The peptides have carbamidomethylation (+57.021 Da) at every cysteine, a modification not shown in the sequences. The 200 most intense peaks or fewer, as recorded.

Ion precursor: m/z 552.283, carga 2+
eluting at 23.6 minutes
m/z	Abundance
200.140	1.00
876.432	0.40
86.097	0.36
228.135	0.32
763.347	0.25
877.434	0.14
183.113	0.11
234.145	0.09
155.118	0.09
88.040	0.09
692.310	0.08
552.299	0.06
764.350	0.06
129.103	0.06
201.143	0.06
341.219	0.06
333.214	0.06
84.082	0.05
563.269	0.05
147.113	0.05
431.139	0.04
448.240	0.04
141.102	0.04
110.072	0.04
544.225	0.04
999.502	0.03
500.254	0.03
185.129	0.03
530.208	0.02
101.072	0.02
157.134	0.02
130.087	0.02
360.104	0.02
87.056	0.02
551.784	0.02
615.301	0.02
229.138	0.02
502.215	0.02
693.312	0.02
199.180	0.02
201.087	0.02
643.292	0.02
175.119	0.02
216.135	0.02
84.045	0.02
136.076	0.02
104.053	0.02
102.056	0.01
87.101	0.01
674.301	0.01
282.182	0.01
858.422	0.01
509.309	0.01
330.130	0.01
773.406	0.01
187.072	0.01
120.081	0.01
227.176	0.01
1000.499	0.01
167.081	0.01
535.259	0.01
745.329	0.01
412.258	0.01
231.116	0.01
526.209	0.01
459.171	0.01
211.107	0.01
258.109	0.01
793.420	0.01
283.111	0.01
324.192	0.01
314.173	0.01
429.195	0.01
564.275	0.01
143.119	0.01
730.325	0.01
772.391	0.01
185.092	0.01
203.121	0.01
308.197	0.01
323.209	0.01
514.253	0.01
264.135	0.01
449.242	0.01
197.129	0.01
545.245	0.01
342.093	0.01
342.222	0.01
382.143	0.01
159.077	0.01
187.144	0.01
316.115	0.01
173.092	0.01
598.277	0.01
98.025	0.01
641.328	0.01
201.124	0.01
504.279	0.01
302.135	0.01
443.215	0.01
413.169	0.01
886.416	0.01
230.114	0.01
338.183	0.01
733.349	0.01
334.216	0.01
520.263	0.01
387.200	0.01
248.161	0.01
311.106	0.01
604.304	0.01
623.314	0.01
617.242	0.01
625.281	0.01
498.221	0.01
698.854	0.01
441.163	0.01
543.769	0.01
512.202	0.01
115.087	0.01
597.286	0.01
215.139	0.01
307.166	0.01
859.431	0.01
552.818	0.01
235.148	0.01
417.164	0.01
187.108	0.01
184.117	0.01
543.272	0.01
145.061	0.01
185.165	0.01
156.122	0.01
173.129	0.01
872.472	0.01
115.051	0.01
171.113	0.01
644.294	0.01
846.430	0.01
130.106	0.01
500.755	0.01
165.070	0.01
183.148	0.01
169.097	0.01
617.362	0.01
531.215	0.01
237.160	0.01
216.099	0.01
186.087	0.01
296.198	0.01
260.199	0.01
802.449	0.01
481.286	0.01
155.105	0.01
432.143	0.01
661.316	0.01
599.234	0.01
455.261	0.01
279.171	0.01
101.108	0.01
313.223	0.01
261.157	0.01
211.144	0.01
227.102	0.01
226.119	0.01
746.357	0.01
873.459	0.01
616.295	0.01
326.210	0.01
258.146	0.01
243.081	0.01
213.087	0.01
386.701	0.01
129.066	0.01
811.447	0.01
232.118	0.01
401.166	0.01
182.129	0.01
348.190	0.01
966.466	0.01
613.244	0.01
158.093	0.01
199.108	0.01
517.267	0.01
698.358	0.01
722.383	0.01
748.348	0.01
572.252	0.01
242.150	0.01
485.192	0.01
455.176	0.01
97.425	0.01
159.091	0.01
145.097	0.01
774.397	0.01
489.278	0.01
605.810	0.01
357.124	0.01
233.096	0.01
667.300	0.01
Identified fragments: y1 at 147.113; y2 at 234.145; y3 at 333.214; y4 at 448.240; y5 at 563.269; y6 at 692.310; y7 at 763.347; y8 at 876.432; b2 at 228.135; b3 at 341.219; b4 at 412.258; y1-H2O at 129.103; y1-NH3 at 130.087; y2-H2O at 216.135; y6-H2O at 674.301; y8-H2O at 858.422; b2-NH3 at 211.107; b3-H2O at 323.209; b3-NH3 at 324.192; a1 at 87.056; a2 at 200.140; a3 at 313.223; precursor-NH3(2+) at 543.769; LA-CO internal at 157.134; VS-H2O internal at 169.097; AE-CO internal at 173.092; LA internal at 185.129; VS internal at 187.108; IL-CO internal at 199.180; AE internal at 201.087; IL internal at 227.176; DVS internal at 302.135; LAE internal at 314.173; AED internal at 316.115; DDV internal at 330.130; EDD-H2O internal at 342.093; EDD internal at 360.104; DDVS internal at 417.164; LAED internal at 429.195; AEDD internal at 431.139; EDDV internal at 459.171; E-H2O immonium at 84.045; K-NH3 immonium at 84.082; L/I immonium at 86.097; D immonium at 88.040; K immonium at 101.108; E immonium at 102.056; L/I immonium iso1 at 87.101; y1-H2O iso1 at 130.106; a2 iso1 at 201.143; b2 iso1 at 229.138; y2 iso1 at 235.148; y3 iso1 at 334.216; b3 iso1 at 342.222; AEDD internal iso1 at 432.143; y4 iso1 at 449.242; y5 iso1 at 564.275; y6 iso1 at 693.312; y7 iso1 at 764.350; y8-H2O iso1 at 859.431; y8 iso1 at 877.434
Proposed peptides: {"NILAEDDVSK": "99%"}
PTMs: none; Formula: C46H78N12O19; Theoretical neutral mass: 1102.5506 Da; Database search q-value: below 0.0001; Protein match: Phage protein (GPY51_06395, A0A6L9JL92); Location: 177-186; Species: Photorhabdus laumondii; Precursor neutral mass: 1102.551 Da
Likely interfering peptide: M[Oxidation]YAVFQSGGK, charge 2, m/z 552.26; its peaks: y3 at 261.157; b2 at 311.106; y4 at 348.190; b3 at 382.143; y6 at 623.314; y7 at 722.383; y8 at 793.420

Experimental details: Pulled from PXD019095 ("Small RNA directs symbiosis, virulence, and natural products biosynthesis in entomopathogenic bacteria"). Taxon: Photorhabdus laumondii. Proteolytic enzyme: trypsin. For these measurements the instrument was Q Exactive.